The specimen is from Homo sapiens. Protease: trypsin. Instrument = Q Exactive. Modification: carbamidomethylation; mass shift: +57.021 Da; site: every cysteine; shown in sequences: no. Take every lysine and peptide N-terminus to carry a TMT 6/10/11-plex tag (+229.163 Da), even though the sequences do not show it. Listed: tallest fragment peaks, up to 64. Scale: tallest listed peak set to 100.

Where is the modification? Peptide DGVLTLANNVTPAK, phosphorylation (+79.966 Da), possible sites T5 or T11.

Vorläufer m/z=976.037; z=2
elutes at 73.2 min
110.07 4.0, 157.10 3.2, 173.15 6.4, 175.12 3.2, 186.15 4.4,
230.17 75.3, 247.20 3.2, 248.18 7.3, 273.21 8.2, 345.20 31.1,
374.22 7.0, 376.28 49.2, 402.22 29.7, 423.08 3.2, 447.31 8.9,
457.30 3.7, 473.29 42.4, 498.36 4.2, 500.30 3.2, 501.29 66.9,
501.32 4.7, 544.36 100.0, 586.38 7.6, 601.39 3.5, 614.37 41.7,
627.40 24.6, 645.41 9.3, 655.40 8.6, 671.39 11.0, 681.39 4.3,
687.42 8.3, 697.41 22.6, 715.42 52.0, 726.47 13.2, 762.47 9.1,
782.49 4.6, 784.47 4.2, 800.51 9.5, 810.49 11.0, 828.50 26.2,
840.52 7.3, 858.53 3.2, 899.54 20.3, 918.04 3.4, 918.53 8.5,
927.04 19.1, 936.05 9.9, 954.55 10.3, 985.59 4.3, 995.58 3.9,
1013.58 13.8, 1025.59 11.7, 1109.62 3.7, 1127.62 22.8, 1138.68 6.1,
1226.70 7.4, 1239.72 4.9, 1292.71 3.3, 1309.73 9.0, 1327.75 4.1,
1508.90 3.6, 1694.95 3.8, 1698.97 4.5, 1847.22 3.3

The evidence from b5+ at 715.42, b6+ at 828.50 and b9+ at 1127.62 fits T11 and not T5. Localized to T11: DGVLTLANNVT(+79.97)PAK.

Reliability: 99%
Fragment assignments:
| m/z | ion |
|---|---|
| 376.28 | y1+ |
| 447.31 | y2+ |
| 544.36 | y3+ |
| 345.20 | b1+ |
| 402.22 | b2+ |
| 501.29 | b3+ |
| 614.37 | b4+ |
| 715.42 | b5+ |
| 828.50 | b6+ |
| 899.54 | b7+ |
| 1013.58 | b8+ |
| 1127.62 | b9+ |
| 1226.70 | b10+ |
| 627.40 | y4-H3PO4+ |
| 726.47 | y5-H3PO4+ |
| 840.52 | y6-H3PO4+ |
| 954.55 | y7-H3PO4+ |
| 1025.59 | y8-H3PO4+ |
| 1138.68 | y9-H3PO4+ |
| 1239.72 | y10-H3PO4+ |
| 1508.90 | y13-H3PO4+ |
| 697.41 | b5-H2O+ |
| 810.49 | b6-H2O+ |
| 995.58 | b8-H2O+ |
| 1109.62 | b9-H2O+ |
| 1309.73 | b11-H3PO4+ |
| 374.22 | a2+ |
| 473.29 | a3+ |
| 586.38 | a4+ |
| 687.42 | a5+ |
| 800.51 | a6+ |
| 985.59 | a8+ |
| 927.04 | precursor-H3PO4++ |
| 157.10 | internal GV |
| 230.17 | whole tag |